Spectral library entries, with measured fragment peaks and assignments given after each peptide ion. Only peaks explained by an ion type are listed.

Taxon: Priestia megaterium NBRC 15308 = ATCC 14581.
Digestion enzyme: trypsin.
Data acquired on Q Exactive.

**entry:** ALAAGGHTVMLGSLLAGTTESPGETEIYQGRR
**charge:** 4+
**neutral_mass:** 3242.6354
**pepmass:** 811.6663
224.103 28 = int SPG-H2O
227.173 14 = int LL
231.097 17 = int TE
240.135 68 = int LGS-H2O
242.112 16 = int SPG
245.131 18 = int ML
256.165 31 = b3+
258.145 11 = int LGS
284.124 40 = int PGE
371.159 21 = int ESPG
371.215 16 = y3-NH3+
388.242 19 = y3+
396.729 22 = y6++
455.234 16 = b10++
455.736 16 = b10++ isotope
499.276 23 = y4-NH3+
505.251 11 = int YQGR
514.212 12 = int PGETE
644.328 20 = y11-H2O++
661.340 19 = b8-H2O+
662.335 68 = y5-NH3+
679.354 58 = b8+
760.410 41 = b9-H2O+
775.424 42 = y6-NH3+
778.425 76 = b9+
792.446 37 = y6+
802.895 17 = y14-H2O++
803.378 12 = y14-NH3++
853.911 14 = y15-NH3++
904.453 28 = y7-NH3+
909.458 250 = b10+
1005.513 62 = y8-NH3+
1022.542 259 = b11+
1079.569 37 = b12+
1102.551 13 = b24-H2O++
1148.584 530 = b13-H2O+
1166.596 90 = b13+
1261.667 67 = b14-H2O+
1279.677 40 = b14+
1288.632 161 = y11-NH3+
1305.657 280 = y11+
1374.675 72 = y12-H2O+
1392.686 528 = y12+
1503.719 111 = y13-H2O+
1521.727 140 = y13+
1622.771 114 = y14+
1723.822 184 = y15+
1762.834 328 = y16-H2O+
1780.843 999 = y16+
1833.871 296 = y17-H2O+
1851.883 625 = y17+
1946.953 128 = y18-H2O+
1964.967 203 = y18+
//
Certainty: very high, 99%

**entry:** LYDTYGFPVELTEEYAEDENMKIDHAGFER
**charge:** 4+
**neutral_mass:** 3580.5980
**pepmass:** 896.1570
247.108 26 = int TY-H2O
249.159 316 = a2+
259.093 29 = int EE
265.118 87 = int TY
277.154 111 = b2+
279.097 53 = int YD
304.162 21 = y2+
308.160 34 = int PVE-H2O
316.115 25 = int AED
322.138 92 = int TYG
326.171 326 = int PVE
334.140 28 = int GFE
360.139 40 = int TEE
362.135 169 = int YDT-H2O
368.160 24 = int YGF
380.144 86 = int YDT
392.182 88 = b3+
439.255 101 = int PVEL
473.225 31 = int ELTE
479.178 23 = int YAED
493.227 52 = b4+
508.251 191 = y4+
540.302 34 = int PVELT
579.288 194 = y5+
602.295 22 = y10++
638.283 14 = b5-H2O+
669.344 30 = int PVELTE
699.326 26 = y6-NH3+
716.347 999 = y6+
781.359 64 = y13++
813.362 14 = y7-H2O+
831.374 372 = y7+
842.371 51 = b7-H2O+
860.382 40 = b7+
944.459 297 = y8+
1072.553 212 = y9+
1203.593 87 = y10+
1300.614 23 = y11-NH3+
1317.639 144 = y11+
1428.665 102 = y12-H2O+
1446.677 209 = y12+
1543.688 33 = y13-H2O+
1561.715 40 = y13+
1672.734 67 = y14-H2O+
1690.742 155 = y14+
1744.769 33 = y15-NH3+
1761.784 211 = y15+
1906.843 31 = y16-H2O+
1924.849 245 = y16+
2035.882 73 = y17-H2O+
2053.887 75 = y17+
2164.916 56 = y18-H2O+
2182.927 90 = y18+
2266.963 36 = y19-NH3+
2283.981 232 = y19+
2397.068 125 = y20+
2508.100 77 = y21-H2O+
2526.108 115 = y21+
2704.207 42 = y23-H2O+
//
Certainty: very high, 99%

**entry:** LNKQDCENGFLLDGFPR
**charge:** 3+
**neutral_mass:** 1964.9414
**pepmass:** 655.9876
158.092 40 = y1-NH3+
172.071 29 = int NG
175.119 133 = y1+
177.102 32 = int GF-CO
199.180 52 = int LL-CO
201.123 21 = int LD-CO
205.097 25 = int GF
211.106 19 = b2-NH3+
219.044 14 = int DC
227.176 12 = int LL
228.133 17 = b2+
229.117 14 = int LD
233.059 19 = int CE
233.164 33 = int FL-CO
243.146 29 = int NK
244.092 10 = int QD
255.145 314 = y2-NH3+
261.158 17 = int FL
272.171 128 = y2+
318.179 12 = int GFL
319.139 26 = int NGF
320.124 13 = int DGF
339.203 14 = b3-NH3+
347.099 11 = int QDC
419.240 16 = y3+
476.261 999 = y4+
484.288 17 = b4+
574.258 11 = y5-NH3+
591.288 310 = y5+
704.372 315 = y6+
817.456 210 = y7+
1002.429 16 = b9+
1021.547 10 = y9+
//
Certainty: very high, 99%